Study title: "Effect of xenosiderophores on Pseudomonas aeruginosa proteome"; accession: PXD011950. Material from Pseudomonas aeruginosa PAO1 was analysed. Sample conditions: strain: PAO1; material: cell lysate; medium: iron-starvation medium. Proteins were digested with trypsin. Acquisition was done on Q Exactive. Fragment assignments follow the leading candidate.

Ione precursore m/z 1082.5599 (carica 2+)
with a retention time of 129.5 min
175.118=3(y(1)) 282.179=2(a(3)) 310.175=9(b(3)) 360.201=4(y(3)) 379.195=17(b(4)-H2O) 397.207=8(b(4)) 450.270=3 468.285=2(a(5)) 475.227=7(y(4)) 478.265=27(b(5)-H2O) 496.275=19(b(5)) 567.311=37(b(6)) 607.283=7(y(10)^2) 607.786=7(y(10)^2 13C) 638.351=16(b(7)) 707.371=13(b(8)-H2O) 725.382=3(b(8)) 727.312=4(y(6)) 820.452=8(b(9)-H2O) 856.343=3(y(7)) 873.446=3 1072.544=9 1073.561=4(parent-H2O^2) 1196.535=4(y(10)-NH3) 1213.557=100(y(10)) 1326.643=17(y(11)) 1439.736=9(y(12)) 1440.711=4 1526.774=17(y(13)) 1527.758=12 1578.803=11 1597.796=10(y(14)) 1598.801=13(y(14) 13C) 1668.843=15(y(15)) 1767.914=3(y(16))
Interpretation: [-17.0265]-QVVSVAASLIPFLEHDDANR - very strong
Intensity explained: 90% | Bond coverage: 13 of 19 | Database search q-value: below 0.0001 | Source protein: DNA-directed RNA polymerase subunit beta (rpoB, Q51561) | Species: Pseudomonas aeruginosa | Precursor neutral mass: 2163.105 Da | Stretches of unproven order: Q1-V3, P11-L13, H15-D16, A18-N19